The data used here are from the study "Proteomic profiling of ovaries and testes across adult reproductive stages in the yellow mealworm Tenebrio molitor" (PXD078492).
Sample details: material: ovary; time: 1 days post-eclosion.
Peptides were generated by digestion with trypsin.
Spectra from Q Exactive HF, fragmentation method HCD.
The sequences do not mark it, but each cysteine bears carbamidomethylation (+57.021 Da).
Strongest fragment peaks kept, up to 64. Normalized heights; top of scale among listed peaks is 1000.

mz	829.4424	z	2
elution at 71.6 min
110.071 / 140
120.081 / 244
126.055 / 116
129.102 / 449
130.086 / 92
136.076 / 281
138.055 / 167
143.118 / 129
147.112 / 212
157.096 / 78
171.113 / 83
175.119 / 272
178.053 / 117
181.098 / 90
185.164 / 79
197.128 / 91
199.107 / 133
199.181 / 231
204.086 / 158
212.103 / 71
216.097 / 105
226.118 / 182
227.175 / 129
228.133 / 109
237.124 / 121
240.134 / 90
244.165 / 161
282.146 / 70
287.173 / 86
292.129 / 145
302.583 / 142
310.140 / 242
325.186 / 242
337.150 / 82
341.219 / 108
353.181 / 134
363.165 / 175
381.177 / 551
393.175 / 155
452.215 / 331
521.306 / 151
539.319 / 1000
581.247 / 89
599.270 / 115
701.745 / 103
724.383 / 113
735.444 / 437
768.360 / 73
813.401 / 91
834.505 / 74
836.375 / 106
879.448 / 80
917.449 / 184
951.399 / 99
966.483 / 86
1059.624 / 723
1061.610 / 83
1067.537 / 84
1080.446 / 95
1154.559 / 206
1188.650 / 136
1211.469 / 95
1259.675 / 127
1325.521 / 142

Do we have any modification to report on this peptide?
No, nothing to report.

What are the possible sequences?
EPTAAEPQVPVPPTPK
Est. probability: 98%

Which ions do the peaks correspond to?
147.112 is y1+, 244.165 is y2+, 539.319 is y5+, 735.444 is y7+, 834.505 is y8+, 1059.624 is y10+, 1188.650 is y11+, 1259.675 is y12+, 599.270 is b6+, 129.102 is y1-H2O+, 130.086 is y1-NH3+, 521.306 is y5-H2O+, 310.140 is b3-H2O+, 381.177 is b4-H2O+, 452.215 is b5-H2O+, 581.247 is b6-H2O+, 199.107 is a2+, 197.128 is internal VP, 226.118 is internal PQ, 228.133 is internal QV, 325.186 is internal PQV

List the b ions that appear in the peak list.
b6.

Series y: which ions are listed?
y1, y2, y5, y7, y8, y10, y11 and y12.

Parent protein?
glycogenin glucosyltransferase (GEV33_004062, A0A8J6HH77), residues 622 to 637.

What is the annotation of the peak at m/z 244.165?
m/z 244.165 represents y2+, namely the last 2 residues (PK), charge 1+.